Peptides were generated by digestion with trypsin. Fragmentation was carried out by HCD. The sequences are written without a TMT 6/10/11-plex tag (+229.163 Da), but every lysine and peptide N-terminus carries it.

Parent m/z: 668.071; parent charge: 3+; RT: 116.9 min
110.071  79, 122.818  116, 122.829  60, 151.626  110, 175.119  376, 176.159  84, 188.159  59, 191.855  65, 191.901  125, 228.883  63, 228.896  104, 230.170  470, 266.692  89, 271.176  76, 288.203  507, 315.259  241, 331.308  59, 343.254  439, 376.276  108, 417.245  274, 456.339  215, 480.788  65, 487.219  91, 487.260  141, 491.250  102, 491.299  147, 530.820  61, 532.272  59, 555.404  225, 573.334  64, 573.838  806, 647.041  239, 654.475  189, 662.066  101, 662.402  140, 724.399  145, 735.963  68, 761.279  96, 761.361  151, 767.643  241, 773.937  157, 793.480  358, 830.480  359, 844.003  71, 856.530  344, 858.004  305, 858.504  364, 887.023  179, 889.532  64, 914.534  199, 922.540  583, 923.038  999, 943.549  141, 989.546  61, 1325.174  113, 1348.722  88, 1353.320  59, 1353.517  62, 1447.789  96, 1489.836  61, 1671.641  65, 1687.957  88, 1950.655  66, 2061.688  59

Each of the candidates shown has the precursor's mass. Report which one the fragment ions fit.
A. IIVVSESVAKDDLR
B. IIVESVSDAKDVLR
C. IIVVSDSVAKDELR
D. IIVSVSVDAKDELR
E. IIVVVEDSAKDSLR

The answer is C. Compare the matched b and y ions: 13 for A, 11 for B, 22 for C, 17 for D and 13 for E.

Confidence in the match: almost certain, 99%
Annotation:
mz,ion
175.12,y1
230.17,intact tag
271.18,y2-NH3
288.20,y2
315.26,a1
343.25,b1
417.25,y3
456.34,b2
480.79,y6²⁺
532.27,y4
555.40,b3
573.84,y8²⁺
654.48,b4
662.07,parent-H2O³⁺
662.40,parent-NH3³⁺
724.40,y11²⁺
735.96,b10²⁺
773.94,y12²⁺
793.48,b11²⁺
830.48,y13²⁺
856.53,b6
858.00,b12²⁺
858.50,b12²⁺ M+1
889.53,y5
914.53,b13²⁺
943.55,b7
1348.72,y10
1447.79,y11